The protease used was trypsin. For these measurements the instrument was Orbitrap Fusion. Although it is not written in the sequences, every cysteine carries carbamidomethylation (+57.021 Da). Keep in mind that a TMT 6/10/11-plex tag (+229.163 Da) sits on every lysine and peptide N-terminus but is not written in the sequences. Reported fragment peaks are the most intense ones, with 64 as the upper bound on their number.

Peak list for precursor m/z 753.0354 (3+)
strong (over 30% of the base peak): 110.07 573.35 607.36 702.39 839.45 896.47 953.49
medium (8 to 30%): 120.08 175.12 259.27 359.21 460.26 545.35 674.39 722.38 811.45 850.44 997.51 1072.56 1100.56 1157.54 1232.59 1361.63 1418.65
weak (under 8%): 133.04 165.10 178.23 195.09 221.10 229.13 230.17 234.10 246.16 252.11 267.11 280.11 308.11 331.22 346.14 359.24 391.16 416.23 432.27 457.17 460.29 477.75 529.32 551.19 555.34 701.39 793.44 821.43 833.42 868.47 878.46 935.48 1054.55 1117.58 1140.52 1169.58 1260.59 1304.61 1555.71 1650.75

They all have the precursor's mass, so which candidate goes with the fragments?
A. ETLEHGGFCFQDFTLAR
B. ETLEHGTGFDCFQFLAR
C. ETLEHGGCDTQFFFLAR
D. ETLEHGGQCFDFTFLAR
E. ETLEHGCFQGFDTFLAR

A: ETLEHGGFCFQDFTLAR.

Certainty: 0.99
Matched peaks:
  110.07 immonium H
  120.08 immonium F
  133.04 immonium C(cam)
  175.12 y1
  195.09 internal-HG
  229.13 y2-NH3
  230.17 intact tag
  246.16 y2
  252.11 internal-HGG
  267.11 internal-EH
  280.11 internal-FC-CO
  308.11 internal-FC
  331.22 a1
  359.21 b1
  359.24 y3
  391.16 internal-FQD
  432.27 a2
  460.26 b2
  460.29 y4
  545.35 a3
  551.19 internal-CFQD
  555.34 b3-H2O
  573.35 b3
  607.36 y5
  674.39 a4
  702.39 b4
  722.38 y6
  811.45 a5
  821.43 b5-H2O
  833.42 y7-NH3
  839.45 b5
  850.44 y7
  868.47 a6
  878.46 b6-H2O
  896.47 b6
  935.48 b7-H2O
  953.49 b7
  997.51 y8
  1072.56 a8
  1100.56 b8
  1140.52 y9-NH3
  1157.54 y9
  1232.59 a9
  1260.59 b9
  1304.61 y10
  1361.63 y11
  1418.65 y12
  1555.71 y13
  1650.75 b12